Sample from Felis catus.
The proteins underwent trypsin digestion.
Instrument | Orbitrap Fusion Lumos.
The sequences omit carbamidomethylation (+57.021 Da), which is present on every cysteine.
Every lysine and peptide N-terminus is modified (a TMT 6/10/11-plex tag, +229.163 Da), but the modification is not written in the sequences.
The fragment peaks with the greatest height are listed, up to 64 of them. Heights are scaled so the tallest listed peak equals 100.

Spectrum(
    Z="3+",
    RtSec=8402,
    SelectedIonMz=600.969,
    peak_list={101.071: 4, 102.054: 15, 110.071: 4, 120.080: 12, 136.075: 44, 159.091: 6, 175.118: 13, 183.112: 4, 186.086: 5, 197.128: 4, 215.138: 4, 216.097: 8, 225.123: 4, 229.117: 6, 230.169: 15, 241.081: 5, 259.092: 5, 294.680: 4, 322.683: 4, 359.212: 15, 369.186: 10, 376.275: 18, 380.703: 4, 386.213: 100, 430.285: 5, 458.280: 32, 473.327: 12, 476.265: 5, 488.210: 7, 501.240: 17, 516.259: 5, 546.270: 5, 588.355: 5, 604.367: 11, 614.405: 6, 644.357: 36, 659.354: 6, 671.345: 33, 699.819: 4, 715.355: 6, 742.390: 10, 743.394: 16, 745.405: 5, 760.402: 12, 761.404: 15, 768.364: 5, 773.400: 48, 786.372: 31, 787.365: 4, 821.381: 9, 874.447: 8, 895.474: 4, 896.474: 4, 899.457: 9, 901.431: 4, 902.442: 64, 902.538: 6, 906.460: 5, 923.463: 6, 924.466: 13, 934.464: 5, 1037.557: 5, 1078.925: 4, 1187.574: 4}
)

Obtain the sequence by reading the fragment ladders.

For the precursor at m/z 600.969 in charge state 3+, the neutral mass is 1799.885 Da.

The y series goes from the C-terminus, and its starting value is water plus a proton (19.018):
y1 175.118: +156.100 = R
y3 386.213: +211.095 = a gap consistent with N + P
y4 501.240: +115.027 = D
y6 671.345: +170.105 = a gap consistent with A + V, or G + L/I
y7 786.372: +115.027 = D
y8 899.457: +113.085 = L/I
From the end of the y ladder to the whole peptide (MH+): 901.44 = residues left unassigned

b ions in order from the N-terminus, measured from a proton (1.007):
b1 359.212: +358.205 = E with the terminal +229.16
b2 458.280: +99.068 = V
b3 644.357: +186.077 = W
b4 773.400: +129.043 = E
b5 902.442: +129.042 = E
b 1187.574: +285.132 = a gap consistent with E + R, or V + W

Joining the ladders at b 1187.574 and y 671.345: 57.02 = G
Joining the ladders at b 1187.574 and y 501.240: 113.09 = L/I

The steps fix EVWEELDGLD[gap 211.095]R, where a mass stands for residues that they leave open. Mass does not tell L from I, so L stands for either.

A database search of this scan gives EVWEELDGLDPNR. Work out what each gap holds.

PN accounts for the 211.095 gap (calc. 211.096).
Peptide mass: 1799.889 Da (calculated).

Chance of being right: 0.99
Ions assigned: 102.054 Imm-E; 159.091 Imm-W; 175.118 y(1); 229.117 internal LD; 230.169 cleaved tag; 241.081 internal EE-H2O; 259.092 internal EE; 359.212 b(1); 369.186 y(3)-NH3; 386.213 y(3); 430.285 a(2); 458.280 b(2); 501.240 y(4); 644.357 b(3); 671.345 y(6); 745.405 a(4); 768.364 y(7)-H2O; 773.400 b(4); 786.372 y(7); 874.447 a(5); 899.457 y(8); 902.442 b(5); 1187.574 b(8)